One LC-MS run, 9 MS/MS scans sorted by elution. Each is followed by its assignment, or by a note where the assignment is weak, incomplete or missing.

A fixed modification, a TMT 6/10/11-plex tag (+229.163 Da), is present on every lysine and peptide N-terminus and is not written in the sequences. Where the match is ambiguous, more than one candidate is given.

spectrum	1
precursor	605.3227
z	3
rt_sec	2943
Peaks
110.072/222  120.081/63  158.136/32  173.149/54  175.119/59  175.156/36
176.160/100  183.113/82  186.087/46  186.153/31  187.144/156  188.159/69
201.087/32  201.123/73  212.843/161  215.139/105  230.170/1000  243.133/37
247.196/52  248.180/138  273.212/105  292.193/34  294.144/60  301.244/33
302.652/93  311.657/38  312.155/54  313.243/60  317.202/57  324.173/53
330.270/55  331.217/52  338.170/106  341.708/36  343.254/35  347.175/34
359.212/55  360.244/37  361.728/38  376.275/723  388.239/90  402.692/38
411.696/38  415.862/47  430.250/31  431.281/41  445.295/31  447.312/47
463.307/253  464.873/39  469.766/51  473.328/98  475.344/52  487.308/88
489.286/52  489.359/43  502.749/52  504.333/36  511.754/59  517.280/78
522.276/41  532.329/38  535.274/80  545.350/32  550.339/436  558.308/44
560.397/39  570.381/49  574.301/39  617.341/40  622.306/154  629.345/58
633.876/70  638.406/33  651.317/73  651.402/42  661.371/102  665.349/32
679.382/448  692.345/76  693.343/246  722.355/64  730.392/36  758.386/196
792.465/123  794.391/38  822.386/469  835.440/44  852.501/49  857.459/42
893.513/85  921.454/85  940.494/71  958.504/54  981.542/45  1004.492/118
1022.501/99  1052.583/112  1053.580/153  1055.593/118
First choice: TGM[Oxidation]SAEVTIESSK
How sure: very strong
Calculated monoisotopic mass: 1812.9545 Da | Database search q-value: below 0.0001 | Organism: Equus caballus
Peak annotations:
cleaved tag	230.170
b1	331.217
a2	360.244
y1	376.275
b2	388.239
y2-18	445.295
y2	463.307
y3-18	532.329
b3	535.274
y3	550.339
b4-64	558.308
b4	622.306
b5-64	629.345
y4-18	661.371
a5	665.349
y4	679.382
b5	693.343
b6-64	758.386
y5	792.465
a6	794.391
b6	822.386
b7-64	857.459
y6	893.513
b7	921.454
b8-64	958.504
b8-18	1004.492
b8	1022.501

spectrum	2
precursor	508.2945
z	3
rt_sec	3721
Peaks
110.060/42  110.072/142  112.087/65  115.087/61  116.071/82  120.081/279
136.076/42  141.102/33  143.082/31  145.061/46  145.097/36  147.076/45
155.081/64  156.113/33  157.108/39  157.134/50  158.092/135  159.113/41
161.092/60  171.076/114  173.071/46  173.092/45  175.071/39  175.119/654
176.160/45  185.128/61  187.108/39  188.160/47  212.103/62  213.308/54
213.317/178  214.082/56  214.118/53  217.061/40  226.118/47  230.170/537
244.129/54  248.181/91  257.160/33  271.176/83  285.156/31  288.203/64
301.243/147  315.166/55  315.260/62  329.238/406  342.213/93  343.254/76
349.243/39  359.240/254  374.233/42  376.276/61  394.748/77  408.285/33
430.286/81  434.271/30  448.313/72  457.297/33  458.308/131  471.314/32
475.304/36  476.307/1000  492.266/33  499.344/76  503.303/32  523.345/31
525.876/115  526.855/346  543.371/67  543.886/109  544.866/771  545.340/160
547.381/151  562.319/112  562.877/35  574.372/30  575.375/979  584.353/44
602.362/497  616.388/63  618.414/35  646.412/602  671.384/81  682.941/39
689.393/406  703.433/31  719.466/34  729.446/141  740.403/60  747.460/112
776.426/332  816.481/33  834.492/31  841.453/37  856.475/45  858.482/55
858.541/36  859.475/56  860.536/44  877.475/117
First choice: VFVATSSGSVAIR
How sure: very strong
Calculated monoisotopic mass: 1521.8718 Da | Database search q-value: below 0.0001 | Organism: Equus caballus
Peak annotations:
immonium R-17	112.087
immonium F	120.081
int SG	145.061
int AT-28	145.097
int SS-28	147.076
int AT-18	155.081
y1-18	157.108
int AI-28	157.134
y1-17	158.092
int SV-28	159.113
int AT	173.092
int SS	175.071
y1	175.119
int AI	185.128
int SV	187.108
int GSV-18	226.118
cleaved tag	230.170
int GSV	244.129
y2-17	271.176
y2	288.203
a1	301.243
int GSVA	315.166
b1	329.238
y3-17	342.213
y3	359.240
a2	448.313
y4	458.308
b2	476.307
y5	545.340
a3	547.381
b3	575.375
y6-18	584.353
y6	602.362
a4	618.414
b4	646.412
y7-18	671.384
y7	689.393
a5	719.466
b5-18	729.446
b5	747.460
y8	776.426
b6-18	816.481
b6	834.492
y9	877.475

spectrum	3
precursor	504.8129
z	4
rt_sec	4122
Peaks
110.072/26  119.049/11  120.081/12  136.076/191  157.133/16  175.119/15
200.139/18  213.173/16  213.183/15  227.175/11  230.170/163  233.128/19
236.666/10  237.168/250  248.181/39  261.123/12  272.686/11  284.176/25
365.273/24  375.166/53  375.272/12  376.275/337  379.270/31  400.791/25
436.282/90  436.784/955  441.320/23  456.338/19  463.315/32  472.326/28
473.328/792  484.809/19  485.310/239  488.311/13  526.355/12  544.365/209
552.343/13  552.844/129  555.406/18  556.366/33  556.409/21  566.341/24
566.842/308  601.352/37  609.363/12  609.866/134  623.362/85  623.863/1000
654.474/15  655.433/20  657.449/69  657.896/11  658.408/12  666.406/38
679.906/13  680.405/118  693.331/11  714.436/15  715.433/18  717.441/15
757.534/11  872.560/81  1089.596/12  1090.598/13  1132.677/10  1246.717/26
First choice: KGLDPYNILAPK
How sure: very strong
Calculated monoisotopic mass: 2015.2388 Da | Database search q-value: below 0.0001 | Organism: Equus caballus
Peak annotations:
immonium Y	136.076
int IL	227.175
cleaved tag	230.170
int PY-28	233.128
y2^2	237.168
int PY	261.123
y3^2	272.686
int PYN	375.166
y1	376.275
b3^2	379.270
b4^2	436.784
y2	473.328
b5^2	485.310
y3-18	526.355
y3	544.365
b6^2	566.842
b7^2	623.863
y4	657.449
b8^2	680.405
b3	757.534
b4	872.560
b6	1132.677
b7	1246.717

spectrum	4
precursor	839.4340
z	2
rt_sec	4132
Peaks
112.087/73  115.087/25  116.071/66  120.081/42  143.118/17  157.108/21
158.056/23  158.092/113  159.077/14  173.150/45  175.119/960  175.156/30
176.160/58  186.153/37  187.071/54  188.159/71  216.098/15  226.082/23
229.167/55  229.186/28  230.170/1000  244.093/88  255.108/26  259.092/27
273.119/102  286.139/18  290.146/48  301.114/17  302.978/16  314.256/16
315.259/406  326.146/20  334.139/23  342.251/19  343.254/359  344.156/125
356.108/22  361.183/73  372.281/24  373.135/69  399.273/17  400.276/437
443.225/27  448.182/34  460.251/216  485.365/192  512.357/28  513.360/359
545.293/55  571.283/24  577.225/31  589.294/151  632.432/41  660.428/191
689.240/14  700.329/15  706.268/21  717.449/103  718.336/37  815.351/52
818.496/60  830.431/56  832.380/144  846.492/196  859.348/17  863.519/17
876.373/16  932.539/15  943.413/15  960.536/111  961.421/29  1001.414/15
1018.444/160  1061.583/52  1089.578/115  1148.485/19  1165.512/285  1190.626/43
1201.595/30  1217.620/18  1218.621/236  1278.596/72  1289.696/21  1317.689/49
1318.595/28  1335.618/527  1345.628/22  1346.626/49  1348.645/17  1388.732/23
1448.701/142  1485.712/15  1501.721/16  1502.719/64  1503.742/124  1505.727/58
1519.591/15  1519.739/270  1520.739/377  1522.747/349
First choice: IGIFGENEEVADR
How sure: very strong
Calculated monoisotopic mass: 1676.8573 Da | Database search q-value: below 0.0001 | Organism: Equus caballus
Peak annotations:
immonium R-17	112.087
immonium F	120.081
y1-18	157.108
y1-17	158.092
int GE-28	159.077
y1	175.119
int GE	187.071
int EN-28	216.098
int EN-18	226.082
cleaved tag	230.170
int EN	244.093
int EE	259.092
y2-17	273.119
int VAD	286.139
y2	290.146
int GEN	301.114
a1	315.259
int FGE	334.139
b1	343.254
y3-17	344.156
y3	361.183
a2	372.281
int ENE	373.135
b2	400.276
y4-17	443.225
int FGEN	448.182
y4	460.251
a3	485.365
b3	513.360
y5-18	571.283
y5	589.294
a4	632.432
b4	660.428
y6-18	700.329
b5	717.449
y6	718.336
y7-17	815.351
a6	818.496
p-18^2	830.431
y7	832.380
b6	846.492
a7	932.539
y8-18	943.413
b7	960.536
y8	961.421
y9-17	1001.414
y9	1018.444
a8	1061.583
b8	1089.578
y10-17	1148.485
y10	1165.512
a9	1190.626
b9-17	1201.595
b9	1218.621
y11	1278.596
a10	1289.696
b10	1317.689
y12-17	1318.595
y12	1335.618
b11	1388.732
b12	1503.742

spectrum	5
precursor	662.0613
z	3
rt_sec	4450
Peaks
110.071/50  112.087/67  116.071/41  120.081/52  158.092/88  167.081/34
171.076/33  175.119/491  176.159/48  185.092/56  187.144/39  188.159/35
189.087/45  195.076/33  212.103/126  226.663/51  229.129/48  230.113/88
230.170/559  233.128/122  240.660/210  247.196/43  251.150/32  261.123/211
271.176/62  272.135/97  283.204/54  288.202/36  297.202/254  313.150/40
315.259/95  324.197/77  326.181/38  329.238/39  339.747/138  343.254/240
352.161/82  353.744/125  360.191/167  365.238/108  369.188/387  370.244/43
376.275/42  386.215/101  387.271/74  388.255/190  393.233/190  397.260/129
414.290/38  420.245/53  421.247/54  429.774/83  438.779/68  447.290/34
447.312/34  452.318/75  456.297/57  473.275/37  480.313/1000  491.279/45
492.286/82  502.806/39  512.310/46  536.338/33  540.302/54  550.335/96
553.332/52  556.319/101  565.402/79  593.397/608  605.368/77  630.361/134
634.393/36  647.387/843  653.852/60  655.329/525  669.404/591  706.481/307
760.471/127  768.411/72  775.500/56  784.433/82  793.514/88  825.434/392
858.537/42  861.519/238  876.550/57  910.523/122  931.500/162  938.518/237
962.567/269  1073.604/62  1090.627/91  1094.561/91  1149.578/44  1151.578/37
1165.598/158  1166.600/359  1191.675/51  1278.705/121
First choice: IHLISTQTTIPYVLR
How sure: very strong
Calculated monoisotopic mass: 1983.1720 Da | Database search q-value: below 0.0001 | Organism: Equus caballus
Peak annotations:
immonium H	110.071
immonium R-17	112.087
y1-17	158.092
int ST-18	171.076
y1	175.119
int ST	189.087
int TQ-18	212.103
int TQ	230.113
cleaved tag	230.170
int PY-28	233.128
b2^2	240.660
int HL	251.150
int PY	261.123
y2-17	271.176
y2	288.202
b3^2	297.202
a1	315.259
y5^2	324.197
b1	343.254
b4^2	353.744
int PYV	360.191
y3-17	370.244
y3	387.271
b5-18^2	388.255
b5^2	397.260
b6-18^2	438.779
a2	452.318
y8-17^2	473.275
b2	480.313
b7-18^2	502.806
y4	550.335
b8-18^2	553.332
a3	565.402
b3	593.397
y5-17	630.361
y5	647.387
b10^2	669.404
b4	706.481
y6	760.471
b5-18	775.500
b5	793.514
y7	861.519
b6-18	876.550
y8	962.567
y9-17	1073.604
y9	1090.627
y10	1191.675
y11	1278.705
Probably mixed in: YFDLGLPNR, charge 2, m/z 662.36; its peaks: y3 386.215, b2 540.302, y5 556.319, b3 655.329, b4 768.411, y7 784.433, b5 825.434, y8 931.500, b6 938.518

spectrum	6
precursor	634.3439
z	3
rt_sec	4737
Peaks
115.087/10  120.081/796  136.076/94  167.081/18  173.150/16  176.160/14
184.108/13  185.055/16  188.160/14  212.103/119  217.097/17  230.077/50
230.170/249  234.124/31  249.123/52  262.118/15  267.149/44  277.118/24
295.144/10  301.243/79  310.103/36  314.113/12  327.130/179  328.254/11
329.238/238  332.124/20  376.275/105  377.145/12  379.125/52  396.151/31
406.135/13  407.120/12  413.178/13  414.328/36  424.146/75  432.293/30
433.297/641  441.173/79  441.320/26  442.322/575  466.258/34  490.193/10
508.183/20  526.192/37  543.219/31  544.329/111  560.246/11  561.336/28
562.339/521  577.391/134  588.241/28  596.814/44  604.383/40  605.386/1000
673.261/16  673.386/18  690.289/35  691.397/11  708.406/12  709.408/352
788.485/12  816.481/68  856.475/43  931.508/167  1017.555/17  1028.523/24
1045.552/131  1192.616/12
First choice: VLYPNDNFFEGK
How sure: very strong
Calculated monoisotopic mass: 1900.0136 Da | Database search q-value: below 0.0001
Peak annotations:
immonium F	120.081
immonium Y	136.076
int PN-28	184.108
int PN	212.103
int ND	230.077
cleaved tag	230.170
int NF-28	234.124
int FE-28	249.123
int NF	262.118
int FF-28	267.149
int FE	277.118
int FF	295.144
a1	301.243
int PND	327.130
b1	329.238
y1	376.275
int DNF	377.145
a2	414.328
y2	433.297
int PNDN	441.173
b2	442.322
int YPND	490.193
y3-18	544.329
y3	562.339
a3	577.391
int PNDNF	588.241
b3	605.386
y4-18	691.397
y4	709.408
a5	788.485
b5	816.481
y5	856.475
b6	931.508
a7	1017.555
b7-17	1028.523
b7	1045.552
b8	1192.616

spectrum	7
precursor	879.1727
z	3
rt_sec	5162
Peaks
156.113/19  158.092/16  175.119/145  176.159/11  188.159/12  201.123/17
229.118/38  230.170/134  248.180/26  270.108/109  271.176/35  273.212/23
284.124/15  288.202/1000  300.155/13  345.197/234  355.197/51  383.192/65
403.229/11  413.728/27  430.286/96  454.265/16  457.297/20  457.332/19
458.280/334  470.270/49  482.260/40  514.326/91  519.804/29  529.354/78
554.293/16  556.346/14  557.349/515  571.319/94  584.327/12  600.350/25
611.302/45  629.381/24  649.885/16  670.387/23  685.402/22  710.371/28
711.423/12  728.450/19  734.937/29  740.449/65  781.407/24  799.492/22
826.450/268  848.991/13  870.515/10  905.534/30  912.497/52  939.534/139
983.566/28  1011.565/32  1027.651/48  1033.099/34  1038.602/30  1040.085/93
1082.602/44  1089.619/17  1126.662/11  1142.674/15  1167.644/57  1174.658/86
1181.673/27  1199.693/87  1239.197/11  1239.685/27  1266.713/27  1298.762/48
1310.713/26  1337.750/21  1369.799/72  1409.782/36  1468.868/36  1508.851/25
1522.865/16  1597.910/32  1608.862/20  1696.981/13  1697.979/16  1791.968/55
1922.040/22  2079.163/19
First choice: DIVPGDIVEVAVGDKVPADIR
How sure: moderate
Close rivals: DIVPGDIVEVAVGDKVPADLR (very weak)
These differ only by I and L, which have the same mass.
Peak annotations (top candidate):
y1-17	158.092
y1	175.119
int DI-28	201.123
int DI	229.118
cleaved tag	230.170
int PGD	270.108
y2-17	271.176
int PAD	284.124
y2	288.202
int EVA	300.155
b1	345.197
int PGDI	383.192
y3	403.229
a2	430.286
int KV	457.332
b2	458.280
int PGDIV	482.260
y7^2	514.326
a3	529.354
y5-17	554.293
b3	557.349
y5	571.319
y9^2	600.350
int PGDIVE	611.302
int VGDK	629.381
y10^2	649.885
y6	670.387
y11^2	685.402
b5	711.423
y12^2	734.937
b6	826.450
y14^2	848.991
y15^2	905.534
b7	939.534
b15^2	983.566
y7	1027.651
b16^2	1033.099
b8	1038.602
y18^2	1040.085
y19^2	1089.619
y8	1142.674
b9	1167.644
b19^2	1174.658
y9-18	1181.673
y9	1199.693
b10	1266.713
y10	1298.762
b11	1337.750
y11	1369.799
y12	1468.868
y13	1597.910
b14	1608.862
y14	1696.981
y14 iso1	1697.979
y18	2079.163

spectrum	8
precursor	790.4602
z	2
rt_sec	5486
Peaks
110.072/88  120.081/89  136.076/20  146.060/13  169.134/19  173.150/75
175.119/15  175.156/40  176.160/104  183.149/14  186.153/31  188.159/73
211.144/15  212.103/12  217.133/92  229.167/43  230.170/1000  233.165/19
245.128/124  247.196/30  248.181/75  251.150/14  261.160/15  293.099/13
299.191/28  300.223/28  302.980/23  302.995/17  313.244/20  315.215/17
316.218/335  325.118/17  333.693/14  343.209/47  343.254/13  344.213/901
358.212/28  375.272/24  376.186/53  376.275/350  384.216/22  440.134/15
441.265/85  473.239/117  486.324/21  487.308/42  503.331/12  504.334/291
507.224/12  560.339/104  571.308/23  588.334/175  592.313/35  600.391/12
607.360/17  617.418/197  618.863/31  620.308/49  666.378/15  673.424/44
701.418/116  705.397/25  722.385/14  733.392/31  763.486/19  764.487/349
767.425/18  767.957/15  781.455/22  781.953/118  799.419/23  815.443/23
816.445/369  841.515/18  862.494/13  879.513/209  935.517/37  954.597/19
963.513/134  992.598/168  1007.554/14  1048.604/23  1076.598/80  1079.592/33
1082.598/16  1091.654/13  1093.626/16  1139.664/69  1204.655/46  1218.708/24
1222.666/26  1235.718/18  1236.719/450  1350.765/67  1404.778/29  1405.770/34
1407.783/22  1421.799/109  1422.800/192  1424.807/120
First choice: NPFLDFLQK
How sure: very strong
Calculated monoisotopic mass: 1578.9176 Da | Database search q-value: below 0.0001 | Organism: Equus caballus
Peak annotations:
immonium F	120.081
int PF-28	217.133
cleaved tag	230.170
int FL-28	233.165
int PF	245.128
int FL	261.160
a1	316.218
b1	344.213
int PFL	358.212
int FLD	376.186
y1	376.275
b2	441.265
int PFLD	473.239
y2-18	486.324
y2-17	487.308
y2	504.334
a3	560.339
b3-17	571.308
b3	588.334
y3-17	600.391
y3	617.418
y8^2	618.863
int PFLDF	620.308
a4	673.424
b4	701.418
int PFLDFL	733.392
y4	764.487
p-18^2	781.455
p-17^2	781.953
b5-17	799.419
b5	816.445
y5-17	862.494
y5	879.513
a6	935.517
b6	963.513
y6	992.598
a7	1048.604
b7	1076.598
y7	1139.664
b8	1204.655
y8-18	1218.708
y8	1236.719

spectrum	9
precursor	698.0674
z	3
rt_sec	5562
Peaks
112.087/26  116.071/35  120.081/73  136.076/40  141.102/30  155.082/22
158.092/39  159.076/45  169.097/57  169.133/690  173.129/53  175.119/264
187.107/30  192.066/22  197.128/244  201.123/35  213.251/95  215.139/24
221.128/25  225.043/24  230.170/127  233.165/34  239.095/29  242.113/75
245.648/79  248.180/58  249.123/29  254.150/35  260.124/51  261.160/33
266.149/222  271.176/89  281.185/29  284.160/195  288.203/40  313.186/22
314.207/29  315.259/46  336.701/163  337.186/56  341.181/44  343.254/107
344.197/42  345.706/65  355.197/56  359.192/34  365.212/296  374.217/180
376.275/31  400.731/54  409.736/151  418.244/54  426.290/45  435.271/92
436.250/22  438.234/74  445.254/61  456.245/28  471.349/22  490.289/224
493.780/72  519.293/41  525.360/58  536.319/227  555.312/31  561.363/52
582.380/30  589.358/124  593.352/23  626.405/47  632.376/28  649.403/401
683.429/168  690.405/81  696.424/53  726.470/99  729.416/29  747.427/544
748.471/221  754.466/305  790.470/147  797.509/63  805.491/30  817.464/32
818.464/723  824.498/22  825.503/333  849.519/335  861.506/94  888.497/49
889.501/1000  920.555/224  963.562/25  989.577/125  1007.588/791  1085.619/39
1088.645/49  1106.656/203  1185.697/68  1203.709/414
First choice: LM[Oxidation]VTGAAPVSATVLTFLR
How sure: very strong
Calculated monoisotopic mass: 2091.1965 Da | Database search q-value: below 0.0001 | Organism: Equus caballus
Peak annotations:
immonium R-17	112.087
immonium F	120.081
int AP-28	141.102
y1-17	158.092
int TG	159.076
int AP	169.097
int PV-28	169.133
int VT-28	173.129
y1	175.119
int VS	187.107
int PV	197.128
int VT	201.123
int LT	215.139
int TF-28	221.128
cleaved tag	230.170
int FL-28	233.165
int SAT-18	242.113
int TF	249.123
int SAT	260.124
int FL	261.160
int PVS-18	266.149
y2-17	271.176
int PVS	284.160
y2	288.203
int TVL	314.207
a1	315.259
b1	343.254
int APVS	355.197
int VSAT	359.192
y3-17	418.244
b2-64	426.290
y3	435.271
int PVSAT	456.245
b2	490.289
y4-17	519.293
b3-64	525.360
y4	536.319
int PVSATV	555.312
a3	561.363
b3	589.358
y11-18^2	593.352
b4-64	626.405
y5-17	632.376
y5	649.403
b5-64	683.429
b4	690.405
b5-18	729.416
b5	747.427
y6	748.471
b6-64	754.466
a6	790.470
b6	818.464
b7-64	825.503
y7	849.519
a7	861.506
b7	889.501
y8	920.555
y9-18	989.577
y9	1007.588
b9	1085.619
y10-18	1088.645
y10	1106.656
y11-18	1185.697
y11	1203.709

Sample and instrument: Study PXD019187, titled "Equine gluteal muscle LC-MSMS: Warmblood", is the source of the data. The origin of the sample is Equus caballus. Sample details: strain: Warmblood; material: gluteus medius muscle; mixed groups: myofibrillar myopathy and control horses in one TMT10 set; extract: RIPA buffer protein extract, tryptic peptides. Cleaved with trypsin. Note that the instrument was Q Exactive HF.